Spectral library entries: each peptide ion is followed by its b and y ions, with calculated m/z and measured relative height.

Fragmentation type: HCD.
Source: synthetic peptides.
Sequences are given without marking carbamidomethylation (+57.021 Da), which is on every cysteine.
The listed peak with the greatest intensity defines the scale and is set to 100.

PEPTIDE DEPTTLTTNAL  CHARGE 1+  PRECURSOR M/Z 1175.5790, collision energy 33
[
203.139 ... 16 "y(2)+"
245.077 ... 88 "b(2)+"
317.182 ... 84 "y(3)+"
342.130 ... 63 "b(3)+"
418.230 ... 23 "y(4)+"
443.177 ... 55 "b(4)+"
519.277 ... 33 "y(5)+"
544.225 ... 82 "b(5)+"
632.361 ... 12 "y(6)+"
657.309 ... 100 "b(6)+"
758.357 ... 63 "b(7)+"
859.404 ... 12 "b(8)+"
931.509 ... 35 "y(9)+"
973.447 ... 6 "b(9)+"
1044.484 ... 32 "b(10)+"
]

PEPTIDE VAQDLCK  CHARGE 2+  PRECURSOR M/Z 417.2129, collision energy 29
[
147.113 ... 20 "y(1)+"
171.113 ... 40 "b(2)+"
299.171 ... 2 "b(3)+"
307.143 ... 52 "y(2)+"
332.160 ... 5 "y(5)++"
367.679 ... 3 "y(6)++"
414.198 ... 1 "b(4)+"
420.228 ... 29 "y(3)+"
535.254 ... 43 "y(4)+"
663.313 ... 55 "y(5)+"
734.350 ... 100 "y(6)+"
]

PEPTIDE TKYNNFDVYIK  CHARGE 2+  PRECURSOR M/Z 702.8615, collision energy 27
[
147.113 ... 21 "y(1)+"
230.150 ... 49 "b(2)+"
260.197 ... 16 "y(2)+"
393.213 ... 17 "b(3)+"
423.260 ... 17 "y(3)+"
442.201 ... 1 "b(7)++"
491.735 ... 1 "b(8)++"
507.256 ... 3 "b(4)+"
522.329 ... 20 "y(4)+"
573.267 ... 2 "b(9)++"
588.290 ... 1 "y(9)++"
621.299 ... 3 "b(5)+"
637.356 ... 8 "y(5)+"
652.338 ... 20 "y(10)++"
768.367 ... 3 "b(6)+"
784.424 ... 10 "y(6)+"
883.394 ... 12 "b(7)+"
898.467 ... 12 "y(7)+"
982.463 ... 16 "b(8)+"
1012.510 ... 32 "y(8)+"
1145.526 ... 19 "b(9)+"
1175.573 ... 100 "y(9)+"
1258.610 ... 10 "b(10)+"
]

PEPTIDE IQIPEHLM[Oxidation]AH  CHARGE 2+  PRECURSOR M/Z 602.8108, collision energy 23
[
156.077 ... 11 "y(1)+"
227.114 ... 3 "y(2)+"
242.150 ... 78 "b(2)+"
355.234 ... 28 "b(3)+"
374.149 ... 2 "y(3)+"
425.697 ... 9 "y(7)++"
482.239 ... 21 "y(8)++"
487.233 ... 2 "y(4)+"
546.269 ... 7 "y(9)++"
624.292 ... 4 "y(5)+"
718.388 ... 1 "b(6)+"
753.335 ... 2 "y(6)+"
831.472 ... 1 "b(7)+"
850.388 ... 100 "y(7)+"
963.472 ... 29 "y(8)+"
978.508 ... 2 "b(8)+"
1049.545 ... 5 "b(9)+"
]

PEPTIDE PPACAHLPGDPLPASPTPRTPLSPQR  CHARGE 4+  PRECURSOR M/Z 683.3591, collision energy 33
[
175.119 ... 5 "y(1)+"
195.113 ... 1 "b(2)+"
244.135 ... 1 "y(4)++"
266.150 ... 1 "b(3)+"
303.178 ... 1 "y(2)+"
317.642 ... 18 "b(6)++"
374.184 ... 7 "b(7)++"
400.230 ... 1 "y(3)+"
417.239 ... 1 "y(11)+++"
422.710 ... 1 "b(8)++"
426.181 ... 2 "b(4)+"
446.249 ... 1 "y(12)+++"
451.221 ... 3 "b(9)++"
487.262 ... 1 "y(4)+"
497.218 ... 4 "b(5)+"
502.279 ... 14 "y(14)+++"
508.735 ... 56 "b(10)++"
526.304 ... 2 "y(9)++"
539.974 ... 1 "y(15)+++"
557.261 ... 7 "b(11)++"
572.325 ... 1 "y(16)+++"
576.828 ... 1 "y(10)++"
610.667 ... 1 "y(17)+++"
613.803 ... 4 "b(12)++"
625.354 ... 10 "y(11)++"
634.277 ... 20 "b(6)+"
662.025 ... 7 "y(19)+++"
668.870 ... 11 "y(12)++"
697.399 ... 1 "y(6)+"
697.848 ... 1 "b(14)++"
699.720 ... 1 "y(20)+++"
704.389 ... 10 "y(13)++"
745.406 ... 1 "y(21)+++"
747.361 ... 24 "b(7)+"
752.915 ... 100 "y(14)++"
798.447 ... 1 "y(7)+"
809.457 ... 4 "y(15)++"
844.413 ... 1 "b(8)+"
857.984 ... 40 "y(16)++"
878.459 ... 2 "y(25)+++"
901.435 ... 1 "b(9)+"
915.497 ... 2 "y(17)++"
944.008 ... 3 "y(18)++"
992.534 ... 11 "y(19)++"
1016.462 ... 7 "b(10)+"
1049.076 ... 1 "y(20)++"
1113.515 ... 1 "b(11)+"
1117.606 ... 1 "y(21)++"
1226.599 ... 2 "b(12)+"
]

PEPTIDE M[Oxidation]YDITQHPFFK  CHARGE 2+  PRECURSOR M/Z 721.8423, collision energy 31
[
147.113 ... 13 "y(1)+"
294.181 ... 31 "y(2)+"
311.106 ... 46 "b(2)+"
426.133 ... 60 "b(3)+"
441.250 ... 15 "y(3)+"
509.279 ... 1 "y(8)++"
538.302 ... 100 "y(4)+"
539.217 ... 8 "b(4)+"
566.793 ... 4 "y(9)++"
640.265 ... 5 "b(5)+"
648.325 ... 4 "y(10)++"
675.361 ... 22 "y(5)+"
768.323 ... 6 "b(6)+"
803.420 ... 11 "y(6)+"
904.468 ... 59 "y(7)+"
1017.552 ... 28 "y(8)+"
1132.579 ... 47 "y(9)+"
1149.503 ... 4 "b(9)+"
1295.642 ... 9 "y(10)+"
]

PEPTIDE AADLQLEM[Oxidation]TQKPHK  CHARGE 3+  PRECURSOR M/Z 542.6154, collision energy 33
[
143.081 ... 75 "b(2)+"
147.113 ... 29 "y(1)+"
258.108 ... 100 "b(3)+"
284.172 ... 13 "y(2)+"
371.193 ... 14 "b(4)+"
381.224 ... 52 "y(3)+"
443.234 ... 27 "y(7)++"
499.251 ... 11 "b(5)+"
507.755 ... 25 "y(8)++"
509.319 ... 14 "y(4)+"
564.298 ... 65 "y(9)++"
628.327 ... 59 "y(10)++"
637.378 ... 5 "y(5)+"
684.869 ... 45 "y(11)++"
738.426 ... 15 "y(6)+"
740.367 ... 3 "b(13)++"
742.382 ... 91 "y(12)++"
777.901 ... 21 "y(13)++"
885.461 ... 23 "y(7)+"
1014.504 ... 26 "y(8)+"
1127.588 ... 21 "y(9)+"
]

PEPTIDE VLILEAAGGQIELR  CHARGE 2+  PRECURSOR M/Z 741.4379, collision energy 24
[
175.119 ... 7 "y(1)+"
213.160 ... 42 "b(2)+"
288.203 ... 11 "y(2)+"
326.244 ... 46 "b(3)+"
417.246 ... 13 "y(3)+"
422.238 ... 1 "y(8)++"
439.328 ... 13 "b(4)+"
457.756 ... 1 "y(9)++"
522.278 ... 3 "y(10)++"
530.330 ... 10 "y(4)+"
568.370 ... 15 "b(5)+"
578.820 ... 9 "y(11)++"
635.362 ... 11 "y(12)++"
639.408 ... 21 "b(6)+"
658.388 ... 7 "y(5)+"
691.904 ... 1 "y(13)++"
710.445 ... 17 "b(7)+"
715.410 ... 27 "y(6)+"
767.466 ... 7 "b(8)+"
772.431 ... 100 "y(7)+"
824.488 ... 2 "b(9)+"
843.468 ... 60 "y(8)+"
914.505 ... 62 "y(9)+"
952.546 ... 4 "b(10)+"
1043.548 ... 51 "y(10)+"
1065.630 ... 3 "b(11)+"
1156.632 ... 35 "y(11)+"
1194.673 ... 2 "b(12)+"
1269.716 ... 10 "y(12)+"
1307.757 ... 1 "b(13)+"
1382.800 ... 1 "y(13)+"
]